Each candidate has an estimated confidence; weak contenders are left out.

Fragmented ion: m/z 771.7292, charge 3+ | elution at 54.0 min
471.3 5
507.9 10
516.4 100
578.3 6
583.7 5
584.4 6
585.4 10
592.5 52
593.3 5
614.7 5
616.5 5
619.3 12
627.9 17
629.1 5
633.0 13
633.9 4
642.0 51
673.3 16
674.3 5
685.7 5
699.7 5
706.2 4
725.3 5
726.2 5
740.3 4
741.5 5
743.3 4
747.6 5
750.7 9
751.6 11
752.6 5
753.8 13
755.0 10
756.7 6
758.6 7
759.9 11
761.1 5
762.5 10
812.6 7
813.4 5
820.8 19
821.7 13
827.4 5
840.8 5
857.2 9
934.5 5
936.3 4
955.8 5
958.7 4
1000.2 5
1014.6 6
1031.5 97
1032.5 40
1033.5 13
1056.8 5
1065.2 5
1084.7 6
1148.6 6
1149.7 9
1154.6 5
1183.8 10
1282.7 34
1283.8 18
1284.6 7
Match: AIEQEQLKNEVPNFGPGDTVK (0.99)
PTMs: none; Formula: C101H161N27O35; Precursor error: +0.4 ppm; Intensity explained: 60%; From protein: Large ribosomal subunit protein bL19 (rplS, Q18BC1); Residues: 7-27; Species: Clostridioides difficile; Precursor neutral mass: 2312.166 Da; Order not fixed by the main ion series: A1-I2, E3-L7, K8-E10, P16-K21
Fragment matches: 516.4: y_10++; 592.5: b_10++; 616.5: y_6; 633.0: b_11-H2O++; 642.0: b_11++; 673.3: y_7; 674.3: y_7 13C; 747.6: b_13++; 751.6: y_14++; 820.8: b_14++ or y_8; 934.5: y_9; 1031.5: y_10; 1032.5: y_10 13C; 1065.2: y_19++; 1183.8: b_10; 1282.7: b_11; 1283.8: b_11 13C

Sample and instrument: The sample material stems from Clostridioides difficile 050-P50-2011. Sample details: material: cells (cytoplasmic proteome); genotype: wild type; treatment: low iron; dose: 0.2 µM iron; time: exponential growth phase; medium: Clostridium difficile minimal medium (CDMM). Digestion protease: trypsin. Fragmentation was carried out by CID, with LTQ Orbitrap Elite as the instrument. Fragment tolerance: 0.5 m/z.